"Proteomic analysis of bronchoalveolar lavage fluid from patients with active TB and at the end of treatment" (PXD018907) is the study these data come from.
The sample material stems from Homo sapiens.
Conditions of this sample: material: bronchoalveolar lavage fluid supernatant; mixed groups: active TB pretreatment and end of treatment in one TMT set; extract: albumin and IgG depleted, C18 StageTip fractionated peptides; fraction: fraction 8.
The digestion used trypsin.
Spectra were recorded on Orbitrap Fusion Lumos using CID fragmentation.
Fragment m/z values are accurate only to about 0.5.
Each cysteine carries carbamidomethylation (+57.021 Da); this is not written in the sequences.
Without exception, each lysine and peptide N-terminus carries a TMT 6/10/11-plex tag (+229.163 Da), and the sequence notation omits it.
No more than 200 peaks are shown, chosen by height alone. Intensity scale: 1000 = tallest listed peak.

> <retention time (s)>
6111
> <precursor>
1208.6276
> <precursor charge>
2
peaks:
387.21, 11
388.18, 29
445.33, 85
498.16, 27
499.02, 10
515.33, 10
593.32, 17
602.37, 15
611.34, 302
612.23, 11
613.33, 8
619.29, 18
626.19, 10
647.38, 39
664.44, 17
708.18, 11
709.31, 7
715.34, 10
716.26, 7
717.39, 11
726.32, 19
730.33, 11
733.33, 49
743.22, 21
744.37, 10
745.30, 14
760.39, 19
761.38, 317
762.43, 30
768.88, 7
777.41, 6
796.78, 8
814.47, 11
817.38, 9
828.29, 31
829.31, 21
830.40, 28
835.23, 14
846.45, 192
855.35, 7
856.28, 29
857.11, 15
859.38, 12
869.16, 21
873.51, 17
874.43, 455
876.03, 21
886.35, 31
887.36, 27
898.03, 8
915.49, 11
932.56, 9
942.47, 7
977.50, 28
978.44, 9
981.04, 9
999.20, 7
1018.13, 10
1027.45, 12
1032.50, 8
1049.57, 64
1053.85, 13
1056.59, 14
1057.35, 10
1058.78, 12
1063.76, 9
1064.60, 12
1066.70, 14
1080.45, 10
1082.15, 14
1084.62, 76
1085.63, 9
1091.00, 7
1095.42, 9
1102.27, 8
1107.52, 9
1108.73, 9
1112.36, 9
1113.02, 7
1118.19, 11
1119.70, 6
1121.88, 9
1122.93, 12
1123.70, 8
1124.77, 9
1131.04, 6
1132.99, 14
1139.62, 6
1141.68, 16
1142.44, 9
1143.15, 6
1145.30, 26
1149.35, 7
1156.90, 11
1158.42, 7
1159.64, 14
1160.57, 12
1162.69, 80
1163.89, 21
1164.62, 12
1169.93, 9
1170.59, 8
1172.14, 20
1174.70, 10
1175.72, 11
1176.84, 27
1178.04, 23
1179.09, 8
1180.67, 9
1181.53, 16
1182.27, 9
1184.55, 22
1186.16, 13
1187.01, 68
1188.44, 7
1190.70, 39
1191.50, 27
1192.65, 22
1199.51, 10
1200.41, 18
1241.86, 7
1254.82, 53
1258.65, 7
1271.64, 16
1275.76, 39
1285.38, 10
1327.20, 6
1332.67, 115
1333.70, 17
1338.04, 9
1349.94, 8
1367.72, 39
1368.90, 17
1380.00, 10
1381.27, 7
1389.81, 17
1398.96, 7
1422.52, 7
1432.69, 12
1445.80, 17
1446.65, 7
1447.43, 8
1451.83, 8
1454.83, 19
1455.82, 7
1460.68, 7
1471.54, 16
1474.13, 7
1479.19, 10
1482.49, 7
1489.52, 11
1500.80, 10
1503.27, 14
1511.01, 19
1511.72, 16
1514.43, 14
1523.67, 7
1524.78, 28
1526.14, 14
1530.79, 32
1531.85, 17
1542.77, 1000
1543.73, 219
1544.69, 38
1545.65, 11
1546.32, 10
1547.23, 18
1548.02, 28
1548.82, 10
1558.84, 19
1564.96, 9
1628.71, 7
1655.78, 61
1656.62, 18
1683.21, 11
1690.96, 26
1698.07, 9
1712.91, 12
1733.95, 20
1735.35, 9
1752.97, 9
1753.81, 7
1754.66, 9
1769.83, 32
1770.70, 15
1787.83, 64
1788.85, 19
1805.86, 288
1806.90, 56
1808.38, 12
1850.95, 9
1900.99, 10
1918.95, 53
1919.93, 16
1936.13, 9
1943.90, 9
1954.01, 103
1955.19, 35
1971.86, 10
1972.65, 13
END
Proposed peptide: SAGW(ox)NIPIGLLYCDLPEPR (0.90)
Molecular formula: C107[13C]4H171N26[15N]O31S
Mass error: -2.2 ppm
Cleavages seen: 13 of 18
From protein: Serotransferrin (TF, P02787)
Organism: Homo sapiens
Order not fixed by the main ion series: S1-A2, P7-I8, P16-R19
Identified fragments: y4 at 498.16; y5 at 611.34; y7 at 886.35; y8 at 1049.57; y9 at 1162.69; y10 at 1275.76; y11 at 1332.67; y13 at 1542.77; y14 at 1655.78; y15 at 1769.83; b2 at 388.18; b3 at 445.33; b4 at 647.38; b5 at 761.38; b6 at 874.43; b8 at 1084.62; b10 at 1254.82; b11 at 1367.72; b12 at 1530.79; b13 at 1690.96; b14 at 1805.86; b15 at 1918.95; y13-H2O at 1524.78; y16-H2O at 1954.01; y16-H2O(2+) at 977.50; b14-H2O at 1787.83; a5 at 733.33; a6 at 846.45; y4 13C at 499.02; y5 13C at 612.23; b5 13C at 762.43; b8 13C at 1085.63; y9 13C at 1163.89; y11 13C at 1333.70; b11 13C at 1368.90; b12 13C at 1531.85; y13 13C at 1543.73; y14 13C at 1656.62; y15 13C at 1770.70; b14 13C at 1806.90; b15 13C at 1919.93; y16-H2O 13C at 1955.19